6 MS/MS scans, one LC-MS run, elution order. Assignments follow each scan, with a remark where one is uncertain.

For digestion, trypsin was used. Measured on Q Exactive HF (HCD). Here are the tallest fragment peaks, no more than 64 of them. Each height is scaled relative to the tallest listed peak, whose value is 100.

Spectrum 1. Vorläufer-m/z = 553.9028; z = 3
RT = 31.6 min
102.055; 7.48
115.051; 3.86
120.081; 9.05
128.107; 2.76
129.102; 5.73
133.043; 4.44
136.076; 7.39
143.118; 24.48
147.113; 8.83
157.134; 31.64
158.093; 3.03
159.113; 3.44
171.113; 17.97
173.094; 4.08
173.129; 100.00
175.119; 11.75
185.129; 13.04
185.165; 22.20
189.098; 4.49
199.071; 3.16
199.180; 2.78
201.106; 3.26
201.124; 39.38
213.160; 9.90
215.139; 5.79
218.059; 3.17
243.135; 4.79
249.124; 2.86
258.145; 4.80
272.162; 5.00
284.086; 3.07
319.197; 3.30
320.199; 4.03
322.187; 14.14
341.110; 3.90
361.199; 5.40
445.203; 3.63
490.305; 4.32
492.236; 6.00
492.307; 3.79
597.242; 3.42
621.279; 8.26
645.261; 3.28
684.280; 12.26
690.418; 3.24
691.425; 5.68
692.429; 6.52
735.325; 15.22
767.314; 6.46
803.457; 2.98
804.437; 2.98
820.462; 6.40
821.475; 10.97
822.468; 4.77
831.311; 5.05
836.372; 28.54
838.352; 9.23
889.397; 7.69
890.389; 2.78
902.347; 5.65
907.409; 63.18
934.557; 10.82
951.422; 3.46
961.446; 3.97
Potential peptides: {"ALGGGC(cam)ELAM(ox)SC(cam)DFR": "probable"}
Modified residues: carbamidomethylation on C6, oxidation on M10 and carbamidomethylation on C12
Formula: C66H106N20O24S3
Share of listed intensity explained: 21%
Bonds covered: 8 of 14
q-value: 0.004
Neutral mass: 1658.687 Da
Peak identities: 102.06 immonium E, 120.08 immonium F, 133.04 immonium C(cam), 157.13 a_2, 158.09 y_1-NH3, 175.12 y_1, 185.13 b_2, 322.19 y_2, 597.24 y_4, 645.26 b_7, 684.28 y_5, 767.31 y_6-CH4SO, 831.31 y_6, 838.35 y_7-CH4SO, 902.35 y_7

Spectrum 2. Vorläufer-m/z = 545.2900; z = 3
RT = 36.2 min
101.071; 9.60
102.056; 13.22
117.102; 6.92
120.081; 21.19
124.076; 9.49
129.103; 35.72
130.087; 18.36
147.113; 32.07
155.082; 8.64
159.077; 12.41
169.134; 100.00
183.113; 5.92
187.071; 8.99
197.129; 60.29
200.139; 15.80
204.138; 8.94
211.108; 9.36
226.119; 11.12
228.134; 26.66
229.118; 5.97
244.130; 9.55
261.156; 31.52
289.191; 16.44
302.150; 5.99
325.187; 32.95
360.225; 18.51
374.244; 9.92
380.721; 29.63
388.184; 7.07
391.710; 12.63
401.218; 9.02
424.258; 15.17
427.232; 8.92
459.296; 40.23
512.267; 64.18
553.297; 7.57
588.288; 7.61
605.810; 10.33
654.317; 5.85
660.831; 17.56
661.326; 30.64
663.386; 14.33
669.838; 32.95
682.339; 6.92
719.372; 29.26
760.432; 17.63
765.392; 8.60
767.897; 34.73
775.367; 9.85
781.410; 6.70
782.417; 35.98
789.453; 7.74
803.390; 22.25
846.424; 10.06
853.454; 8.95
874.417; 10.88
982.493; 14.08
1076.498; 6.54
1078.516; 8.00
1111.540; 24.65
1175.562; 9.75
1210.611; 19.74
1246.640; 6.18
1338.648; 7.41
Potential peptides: unknown
Neutral mass: 1632.848 Da

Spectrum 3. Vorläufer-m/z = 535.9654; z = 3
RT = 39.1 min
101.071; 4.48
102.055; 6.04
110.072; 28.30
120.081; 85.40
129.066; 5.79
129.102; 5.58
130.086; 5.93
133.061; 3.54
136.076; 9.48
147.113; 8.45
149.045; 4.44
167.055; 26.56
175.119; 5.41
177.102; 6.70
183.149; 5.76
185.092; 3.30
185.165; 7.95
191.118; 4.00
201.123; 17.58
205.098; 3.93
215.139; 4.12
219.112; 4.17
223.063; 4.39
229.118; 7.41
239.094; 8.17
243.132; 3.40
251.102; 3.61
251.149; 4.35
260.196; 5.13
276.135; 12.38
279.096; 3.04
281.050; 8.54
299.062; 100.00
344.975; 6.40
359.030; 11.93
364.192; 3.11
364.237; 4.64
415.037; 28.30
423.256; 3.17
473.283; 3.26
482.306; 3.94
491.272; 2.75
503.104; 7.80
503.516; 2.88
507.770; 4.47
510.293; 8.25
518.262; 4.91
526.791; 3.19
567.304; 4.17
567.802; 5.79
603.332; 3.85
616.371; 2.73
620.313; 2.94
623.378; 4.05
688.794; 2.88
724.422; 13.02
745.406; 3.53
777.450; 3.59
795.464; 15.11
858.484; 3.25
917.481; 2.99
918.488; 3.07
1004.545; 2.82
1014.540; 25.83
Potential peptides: {"VELIHPIAMEQGLR": "possible"}
Neutral mass: 1604.874 Da
Peak identities: 101.07 immonium Q, 102.06 immonium E, 110.07 immonium H, 175.12 y_1, 201.12 a_2, 229.12 b_2, 473.28 y_4, 507.77 y_9(2+), 567.30 b_10(2+), 567.80 b_10(2+) iso1, 917.48 y_8, 918.49 y_8 iso1, 1004.55 b_9, 1014.54 y_9

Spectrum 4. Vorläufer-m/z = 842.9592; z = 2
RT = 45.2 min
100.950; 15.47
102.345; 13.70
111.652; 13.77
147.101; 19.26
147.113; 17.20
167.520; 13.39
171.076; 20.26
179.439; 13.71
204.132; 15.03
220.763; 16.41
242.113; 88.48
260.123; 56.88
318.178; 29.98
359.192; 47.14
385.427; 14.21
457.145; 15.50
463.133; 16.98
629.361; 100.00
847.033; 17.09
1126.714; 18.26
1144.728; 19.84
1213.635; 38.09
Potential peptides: {"STAVLGGEVEIPTLNGK": "probable"}
Modified residues: none
Formula: C73H125N19O26
Share of listed intensity explained: 67%
Bonds covered: 7 of 16
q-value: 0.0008
Neutral mass: 1683.904 Da
Peak identities: 147.11 y_1, 171.08 b_2-H2O, 204.13 y_2, 242.11 b_3-H2O, 260.12 b_3, 318.18 y_3, 359.19 b_4, 629.36 y_6, 1213.64 y_12

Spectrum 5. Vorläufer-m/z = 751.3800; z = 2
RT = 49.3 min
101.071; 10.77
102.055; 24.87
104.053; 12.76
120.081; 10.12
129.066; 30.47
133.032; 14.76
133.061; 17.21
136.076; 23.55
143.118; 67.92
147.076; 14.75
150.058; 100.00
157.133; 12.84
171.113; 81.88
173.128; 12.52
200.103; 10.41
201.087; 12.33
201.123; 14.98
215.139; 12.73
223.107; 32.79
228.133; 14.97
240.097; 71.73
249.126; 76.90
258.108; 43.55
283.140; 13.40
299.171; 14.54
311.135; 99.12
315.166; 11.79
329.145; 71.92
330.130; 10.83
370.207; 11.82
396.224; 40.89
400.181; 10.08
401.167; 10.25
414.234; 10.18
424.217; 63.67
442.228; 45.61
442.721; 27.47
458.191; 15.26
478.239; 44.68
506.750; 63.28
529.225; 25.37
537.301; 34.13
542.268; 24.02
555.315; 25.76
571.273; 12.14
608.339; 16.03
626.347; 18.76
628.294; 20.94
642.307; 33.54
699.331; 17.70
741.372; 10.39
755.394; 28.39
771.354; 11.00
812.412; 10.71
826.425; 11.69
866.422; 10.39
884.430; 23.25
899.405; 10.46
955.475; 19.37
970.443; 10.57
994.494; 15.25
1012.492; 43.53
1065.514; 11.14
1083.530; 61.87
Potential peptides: {"EQAIIAEEAGAVAVM": "confident"}
Modified residues: none
Formula: C64H108N16O23S
Share of listed intensity explained: 66%
Bonds covered: 12 of 14
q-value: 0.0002
Neutral mass: 1500.745 Da
Peak identities: 101.07 immonium Q, 102.06 a_1, 104.05 immonium M, 129.07 AG internal, 143.12 AV-CO internal, 150.06 y_1, 171.11 AV internal, 200.10 QA internal, 201.09 AE internal, 228.13 GAV internal, 240.10 b_2-H2O, 249.13 y_2, 258.11 b_2, 299.17 AGAV internal, 311.14 b_3-H2O, 329.15 b_3, 330.13 AEE internal, 401.17 AEEA internal, 414.23 a_4, 424.22 b_4-H2O, 442.23 b_4, 537.30 b_5-H2O, 555.32 b_5, 608.34 b_6-H2O, 626.35 b_6, 755.39 b_7, 866.42 b_8-H2O, 884.43 b_8, 955.48 b_9, 1012.49 b_10, 1065.51 b_11-H2O, 1083.53 b_11

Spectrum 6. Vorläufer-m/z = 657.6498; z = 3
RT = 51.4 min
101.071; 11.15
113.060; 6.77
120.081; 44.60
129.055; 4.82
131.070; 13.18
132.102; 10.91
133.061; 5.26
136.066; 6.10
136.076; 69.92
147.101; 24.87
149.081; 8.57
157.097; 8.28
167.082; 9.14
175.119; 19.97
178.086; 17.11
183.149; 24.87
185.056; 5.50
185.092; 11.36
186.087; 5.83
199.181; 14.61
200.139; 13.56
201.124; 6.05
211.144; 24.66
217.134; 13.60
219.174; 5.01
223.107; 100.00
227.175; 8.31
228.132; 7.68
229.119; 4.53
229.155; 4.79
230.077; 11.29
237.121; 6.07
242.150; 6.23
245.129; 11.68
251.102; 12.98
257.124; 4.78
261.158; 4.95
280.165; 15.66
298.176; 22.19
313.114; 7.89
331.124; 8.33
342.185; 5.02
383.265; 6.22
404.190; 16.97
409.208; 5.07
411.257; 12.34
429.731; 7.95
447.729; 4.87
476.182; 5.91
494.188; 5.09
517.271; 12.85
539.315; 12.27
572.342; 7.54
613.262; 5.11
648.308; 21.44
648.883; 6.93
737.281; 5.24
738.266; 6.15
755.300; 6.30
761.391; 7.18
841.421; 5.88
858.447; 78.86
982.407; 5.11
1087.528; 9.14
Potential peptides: {"DNTYFN(deam)PFIPLMLGGDR": "possible", "DNTYFNPFIPLMLGGDR via the M+1 peak": "unlikely"}
Neutral mass: 1969.928 Da
Peak identities, taking the likeliest candidate: 120.08 immonium F, 136.08 immonium Y, 175.12 y_1, 228.13 LGG internal, 230.08 b_2, 313.11 b_3-H2O, 331.12 b_3, 342.19 PLM internal, 404.19 y_4, 429.73 y_8(2+), 476.18 b_4-H2O, 494.19 b_4, 517.27 y_5, 648.31 y_6, 738.27 b_6-H2O, 761.39 y_7, 841.42 y_8-NH3, 858.45 y_8